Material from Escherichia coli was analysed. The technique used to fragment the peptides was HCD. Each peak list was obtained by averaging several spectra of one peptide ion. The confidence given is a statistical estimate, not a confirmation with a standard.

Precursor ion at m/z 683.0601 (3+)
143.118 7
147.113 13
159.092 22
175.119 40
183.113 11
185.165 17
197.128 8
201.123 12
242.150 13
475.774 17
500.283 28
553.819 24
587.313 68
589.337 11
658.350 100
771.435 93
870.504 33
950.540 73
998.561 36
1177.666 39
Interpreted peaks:
y1 +R	175.119
y4 +PVE	500.283
y5 +S	587.313
y6 +A	658.350
y7 +I	771.435
y8 +V	870.504
y10 +GA	998.561
b9	950.540
b9++	475.774
b11++ +VG	553.819
b12 +A	1177.666
b12++	589.337
internal PV	197.128
Top hit: RPILVNGAEVGAVIASPVER
How sure: 0.90
Also possible: -
Modified residues: none; Molecular formula: C90H155N27O27; Intensity explained: 86%; Cleavages seen: 9 of 19; Taxon: Escherichia coli